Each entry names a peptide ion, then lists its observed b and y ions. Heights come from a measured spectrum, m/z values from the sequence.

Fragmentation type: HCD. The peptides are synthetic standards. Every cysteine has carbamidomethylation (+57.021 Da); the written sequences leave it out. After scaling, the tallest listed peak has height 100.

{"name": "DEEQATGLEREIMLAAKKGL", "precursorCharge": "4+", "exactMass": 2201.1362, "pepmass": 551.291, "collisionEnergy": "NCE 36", "mz": [132.102,189.123,245.077,258.679,294.197,317.218,350.739,374.119,416.260,445.313,453.599,472.802,491.294,502.178,510.301,516.350,543.983,567.662,573.215,587.388,610.349,615.374,629.781,653.363,679.895,700.472,736.437,764.948,815.471,831.512,850.990], "rel_int": [7,3,100,4,15,32,18,15,9,10,2,1,2,2,15,18,23,21,2,31,5,3,2,4,7,14,4,20,15,7,15], "assignment": ["y1","y2","b2","y5++","y6++","y3","y7++","b3","y8++","y4","y12+++","y9++","y13+++","b4","y14+++","y5","y15+++","y16+++","b5","y6","y17+++","y11++","b11++","y18+++","y12++","y7","y13++","y14++","y15++","y8","y16++"]}

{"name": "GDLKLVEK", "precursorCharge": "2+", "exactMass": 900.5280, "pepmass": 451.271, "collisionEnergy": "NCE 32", "mz": [147.113,173.056,276.155,286.140,308.705,365.247,375.224,414.235,422.761,488.308,527.319,616.403,626.387,729.487,755.430], "rel_int": [84,16,45,13,10,84,38,10,20,100,41,86,32,24,14], "assignment": ["y1","b2","y2","b3","y5++","y6++","y3","b4","y7++","y4","b5","y5","b6","y6","b7"]}

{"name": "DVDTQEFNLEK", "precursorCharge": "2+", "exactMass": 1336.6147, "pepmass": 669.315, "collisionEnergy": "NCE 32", "mz": [147.113,215.103,276.155,330.130,389.239,431.177,503.282,650.351,779.393,907.452,1008.500,1123.527], "rel_int": [30,81,21,30,18,20,29,43,57,34,41,100], "assignment": ["y1","b2","y2","b3","y3","b4","y4","y5","y6","y7","y8","y9"]}

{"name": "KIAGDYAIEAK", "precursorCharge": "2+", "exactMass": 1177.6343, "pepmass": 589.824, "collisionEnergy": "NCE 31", "mz": [147.113,218.150,242.186,313.223,347.193,460.277,485.272,531.314,648.335,694.377,719.372,809.404,832.456,866.425,937.463,961.499,1032.536,1050.547], "rel_int": [12,30,11,4,16,10,4,6,2,14,10,4,9,20,100,11,4,32], "assignment": ["y1","y2","b2","b3","y3","y4","b5","y5","b6","y6","b7","y7","b8","y8","y9","b9","b10","y10"]}

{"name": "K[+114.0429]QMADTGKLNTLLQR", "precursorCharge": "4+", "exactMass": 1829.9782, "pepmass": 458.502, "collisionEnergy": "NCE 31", "mz": [175.119,208.634,303.178,371.204,416.262,493.311,502.244,521.822,529.346,544.282,572.346,573.281,601.303,629.859,651.827,665.378,688.308,730.898,744.436,857.520,1042.637], "rel_int": [22,3,27,27,100,5,26,15,13,3,20,4,7,29,9,23,6,7,26,27,4], "assignment": ["y1","y3++","y2","b2","y3","y8++","b3","y9++","y4","b9++","y10++","b4","b10++","y11++","b11++","y12++","b5","y13++","y6","y7","y9"]}